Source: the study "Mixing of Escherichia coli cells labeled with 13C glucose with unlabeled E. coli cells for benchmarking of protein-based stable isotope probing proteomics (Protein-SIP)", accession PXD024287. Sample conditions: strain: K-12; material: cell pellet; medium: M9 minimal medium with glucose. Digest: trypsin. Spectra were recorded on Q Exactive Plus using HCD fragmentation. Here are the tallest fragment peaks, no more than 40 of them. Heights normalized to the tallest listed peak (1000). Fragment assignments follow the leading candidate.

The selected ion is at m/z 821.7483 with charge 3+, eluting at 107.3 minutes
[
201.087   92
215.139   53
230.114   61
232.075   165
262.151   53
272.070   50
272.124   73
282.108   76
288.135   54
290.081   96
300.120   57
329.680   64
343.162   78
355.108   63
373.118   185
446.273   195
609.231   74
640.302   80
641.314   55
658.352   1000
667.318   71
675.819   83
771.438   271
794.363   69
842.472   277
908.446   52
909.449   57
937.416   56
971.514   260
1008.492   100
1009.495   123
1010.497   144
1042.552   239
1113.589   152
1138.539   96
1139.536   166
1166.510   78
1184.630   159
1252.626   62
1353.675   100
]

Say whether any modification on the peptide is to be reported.
Yes. Mods: carbamidomethylation on C2.

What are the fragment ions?
y2 +SR at 262.15, y4 +AI at 446.27, y6 +PD at 658.35, y6(2+) at 329.68, y7 +L at 771.44, y8 +A at 842.47, y9 +E at 971.51, y10 +A at 1042.55, y11 +A at 1113.59, y12 +A at 1184.63, b2 +AC[Carbamidomethyl] at 232.08, b5 +FTE at 609.23, b8 +SIQ at 937.42, b10 +TQ at 1166.51, internal AE at 201.09, internal QT at 230.11, internal AAE at 272.12, internal AAAE at 343.16

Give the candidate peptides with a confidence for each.
AC[Carbamidomethyl]FTESIQTQIAAAEALPDAISR (99%)